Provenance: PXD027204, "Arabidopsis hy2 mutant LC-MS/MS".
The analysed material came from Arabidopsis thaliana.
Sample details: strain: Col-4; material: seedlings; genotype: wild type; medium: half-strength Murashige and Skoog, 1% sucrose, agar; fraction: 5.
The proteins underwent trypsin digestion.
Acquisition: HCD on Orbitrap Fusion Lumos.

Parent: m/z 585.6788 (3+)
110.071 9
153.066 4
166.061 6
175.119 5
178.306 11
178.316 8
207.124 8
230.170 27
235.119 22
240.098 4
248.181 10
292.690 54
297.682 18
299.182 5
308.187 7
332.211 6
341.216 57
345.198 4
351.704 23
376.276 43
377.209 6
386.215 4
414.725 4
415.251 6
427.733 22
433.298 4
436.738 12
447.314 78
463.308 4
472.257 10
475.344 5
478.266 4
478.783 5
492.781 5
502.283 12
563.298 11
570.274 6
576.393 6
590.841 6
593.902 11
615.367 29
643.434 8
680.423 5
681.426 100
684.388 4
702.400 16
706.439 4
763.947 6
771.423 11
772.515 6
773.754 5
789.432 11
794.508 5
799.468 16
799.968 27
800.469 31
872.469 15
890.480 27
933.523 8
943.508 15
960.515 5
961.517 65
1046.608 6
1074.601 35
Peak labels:
376.276: y1
447.314: y2
292.690: y3(2+)
681.426: y4
341.216: y4(2+)
794.508: y5
415.251: b2
502.283: b3
615.367: b4
702.400: b5
789.432: b6
890.480: b7
961.517: b8
1074.601: b9
684.388: b5-H2O
771.423: b6-H2O
872.469: b7-H2O
943.508: b8-H2O
933.523: a8
1046.608: a9
207.124: PH-CO internal
235.119: PH internal
110.071: imm(H)
230.170: intact tag
Peptide candidates:
1. [TMT6plex]-GQSLSSTALPHAK[TMT6plex] [firm]
Modified residues: a TMT 6/10/11-plex tag on the N-terminus and a TMT 6/10/11-plex tag on K13
Calculated monoisotopic mass: 1754.0092 Da
Precursor error: +3.0 ppm
Intensity explained: 66%
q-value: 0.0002
Measured neutral mass: 1754.015 Da